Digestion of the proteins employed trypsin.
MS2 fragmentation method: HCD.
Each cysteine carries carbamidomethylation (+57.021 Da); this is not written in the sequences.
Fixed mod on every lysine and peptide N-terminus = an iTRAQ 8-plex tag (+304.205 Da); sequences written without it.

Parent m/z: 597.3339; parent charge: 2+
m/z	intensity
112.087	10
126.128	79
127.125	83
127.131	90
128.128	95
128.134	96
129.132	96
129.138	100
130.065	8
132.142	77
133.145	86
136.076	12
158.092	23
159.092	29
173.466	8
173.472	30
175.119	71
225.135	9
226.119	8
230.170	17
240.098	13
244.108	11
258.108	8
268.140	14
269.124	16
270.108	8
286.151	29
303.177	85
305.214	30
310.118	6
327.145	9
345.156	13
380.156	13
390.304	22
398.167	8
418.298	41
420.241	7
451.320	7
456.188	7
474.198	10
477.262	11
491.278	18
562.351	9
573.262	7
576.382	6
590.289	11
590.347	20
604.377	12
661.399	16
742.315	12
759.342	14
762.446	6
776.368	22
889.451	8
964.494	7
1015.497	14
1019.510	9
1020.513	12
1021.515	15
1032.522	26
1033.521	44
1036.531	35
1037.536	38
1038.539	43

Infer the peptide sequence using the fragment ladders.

Precursor m/z 597.3339, charge 2+, neutral mass 1192.653 Da.

y ladder (C-terminus first), start = water + proton (19.018):
y1 175.119: +156.101 = R
y2 303.177: +128.058 = Q
y 590.289: +287.112 = possibly T + W
y 776.368: +186.079 = W
From the final y ion to the full peptide (MH+): 417.29 = L/I with the terminal +304.21

b ladder, read from the N-terminal end, beginning with a proton (1.007):
b1 418.298: +417.291 = L/I with the terminal +304.21
b2 604.377: +186.079 = W
b3 661.399: +57.022 = G
b4 762.446: +101.047 = T
MH+ less water exceeds the last b ion by 413.20, corresponding to a gap of unknown composition

From b 762.446, y 303.177 and the neutral mass: 129.04 = E

The matched sequence, LWGTEQR, has a theoretical mass of 1192.651 Da. Caveat: nothing in these steps tells L from I.

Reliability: very high, 99%
Peak labels:
- y1 +R, 175.119
- y2 +Q, 303.177
- y5 +GTE, 590.289
- y6 +W, 776.368
- b1 +L, 418.298
- b2 +W, 604.377
- b3 +G, 661.399
- b4 +T, 762.446
- y1-NH3, 158.092
- y2-NH3, 286.151
- y5-NH3, 573.262
- y6-NH3, 759.342
- a1, 390.304
- a2, 576.382
- int WGT-H2O, 327.145
- int WGT, 345.156
- int WGTE, 474.198
- immonium R-NH3, 112.087
- immonium W, 159.092
- cleaved tag, 305.214